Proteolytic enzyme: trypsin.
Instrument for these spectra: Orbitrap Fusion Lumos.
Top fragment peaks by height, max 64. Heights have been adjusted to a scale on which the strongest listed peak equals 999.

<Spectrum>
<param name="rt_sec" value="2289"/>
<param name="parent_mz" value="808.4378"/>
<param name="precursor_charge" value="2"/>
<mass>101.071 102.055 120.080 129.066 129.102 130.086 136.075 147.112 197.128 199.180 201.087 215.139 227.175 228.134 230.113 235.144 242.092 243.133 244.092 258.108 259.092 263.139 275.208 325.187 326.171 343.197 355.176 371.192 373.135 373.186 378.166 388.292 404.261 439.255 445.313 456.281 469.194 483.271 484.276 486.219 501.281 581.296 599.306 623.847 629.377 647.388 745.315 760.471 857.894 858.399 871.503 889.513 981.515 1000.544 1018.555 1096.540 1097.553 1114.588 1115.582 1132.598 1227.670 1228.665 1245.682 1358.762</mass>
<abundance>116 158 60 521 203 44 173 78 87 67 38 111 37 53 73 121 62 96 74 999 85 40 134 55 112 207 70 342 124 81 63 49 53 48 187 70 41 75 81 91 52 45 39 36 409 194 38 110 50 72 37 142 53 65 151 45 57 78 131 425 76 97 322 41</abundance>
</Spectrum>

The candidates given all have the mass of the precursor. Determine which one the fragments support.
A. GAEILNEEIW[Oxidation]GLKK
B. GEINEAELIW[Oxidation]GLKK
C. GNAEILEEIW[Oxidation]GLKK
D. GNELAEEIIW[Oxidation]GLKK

Option A: GAEILNEEIW[Oxidation]GLKK.

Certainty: 0.90
Peaks accounted for: 147.112 y1; 275.208 y2; 388.292 y3; 445.313 y4; 647.388 y5; 760.471 y6; 889.513 y7; 1018.555 y8; 1132.598 y9; 1245.682 y10; 1358.762 y11; 129.066 b2; 258.108 b3; 371.192 b4; 484.276 b5; 129.102 y1-H2O; 130.086 y1-NH3; 871.503 y7-H2O; 1000.544 y8-H2O; 1114.588 y9-H2O; 1115.582 y9-NH3; 1227.670 y10-H2O; 1228.665 y10-NH3; 581.296 b6-NH3; 101.071 a2; 230.113 a3; 343.197 a4; 456.281 a5; 199.180 internal IL-CO; 201.087 internal AE; 215.139 internal EI-CO; 227.175 internal IL; 228.134 internal LN; 243.133 internal EI; 244.092 internal NE; 259.092 internal EE; 373.135 internal NEE; 373.186 internal IW[Oxidation]G; 486.219 internal LNEE; 501.281 internal W[Oxidation]GLK; 102.055 Imm-E